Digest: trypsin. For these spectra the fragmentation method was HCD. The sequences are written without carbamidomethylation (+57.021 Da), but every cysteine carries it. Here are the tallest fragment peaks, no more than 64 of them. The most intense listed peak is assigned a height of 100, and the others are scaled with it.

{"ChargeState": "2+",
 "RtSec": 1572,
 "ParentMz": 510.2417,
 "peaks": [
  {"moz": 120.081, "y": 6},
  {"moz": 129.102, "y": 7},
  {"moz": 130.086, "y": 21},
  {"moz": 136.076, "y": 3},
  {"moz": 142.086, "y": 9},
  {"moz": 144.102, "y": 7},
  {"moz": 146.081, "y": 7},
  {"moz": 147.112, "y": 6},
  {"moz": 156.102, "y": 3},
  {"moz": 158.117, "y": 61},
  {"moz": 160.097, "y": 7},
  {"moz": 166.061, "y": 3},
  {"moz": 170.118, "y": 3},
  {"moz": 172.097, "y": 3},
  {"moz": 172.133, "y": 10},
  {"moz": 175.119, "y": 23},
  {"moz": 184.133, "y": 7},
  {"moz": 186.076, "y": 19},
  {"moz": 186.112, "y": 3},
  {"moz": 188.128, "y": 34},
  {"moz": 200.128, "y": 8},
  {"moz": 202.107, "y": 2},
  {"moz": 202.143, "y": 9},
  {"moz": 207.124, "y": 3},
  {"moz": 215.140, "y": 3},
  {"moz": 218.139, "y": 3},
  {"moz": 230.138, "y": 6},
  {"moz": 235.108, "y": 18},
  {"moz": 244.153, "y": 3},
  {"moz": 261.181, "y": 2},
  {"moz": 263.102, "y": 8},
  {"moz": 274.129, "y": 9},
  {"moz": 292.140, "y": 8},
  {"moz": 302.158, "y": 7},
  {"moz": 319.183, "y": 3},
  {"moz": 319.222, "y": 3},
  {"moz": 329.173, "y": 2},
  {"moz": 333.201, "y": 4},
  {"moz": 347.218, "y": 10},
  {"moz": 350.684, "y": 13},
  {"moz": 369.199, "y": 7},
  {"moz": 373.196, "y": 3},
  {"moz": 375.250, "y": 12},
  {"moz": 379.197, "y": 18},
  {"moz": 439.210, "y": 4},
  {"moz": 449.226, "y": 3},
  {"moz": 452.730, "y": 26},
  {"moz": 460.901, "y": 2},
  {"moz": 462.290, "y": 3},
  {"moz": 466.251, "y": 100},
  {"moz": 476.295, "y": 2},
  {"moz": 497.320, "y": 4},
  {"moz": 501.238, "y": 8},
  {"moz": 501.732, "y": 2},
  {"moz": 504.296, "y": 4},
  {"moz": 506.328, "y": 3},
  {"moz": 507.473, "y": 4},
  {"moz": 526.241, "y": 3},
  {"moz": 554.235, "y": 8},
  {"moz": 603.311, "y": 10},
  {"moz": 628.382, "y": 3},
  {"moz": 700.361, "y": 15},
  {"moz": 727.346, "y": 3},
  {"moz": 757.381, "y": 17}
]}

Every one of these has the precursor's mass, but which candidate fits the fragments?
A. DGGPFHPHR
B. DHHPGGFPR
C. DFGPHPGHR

DFGPHPGHR, candidate C. Compare the matched b and y ions: 2 for A, 2 for B and 12 for C.

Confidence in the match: almost certain, 99%
Ion assignments: y1 at 175.119 | y3 at 369.199 | y4 at 466.251 | y5 at 603.311 | y5(2+) at 302.158 | y6 at 700.361 | y6(2+) at 350.684 | y7 at 757.381 | y7(2+) at 379.197 | y8(2+) at 452.730 | b2 at 263.102 | b5 at 554.235 | y4-17 at 449.226 | a2 at 235.108 | a5 at 526.241 | precursor-18(2+) at 501.238 | precursor-17(2+) at 501.732 | internal GPH at 292.140 | internal FGPH at 439.210 | immonium F at 120.081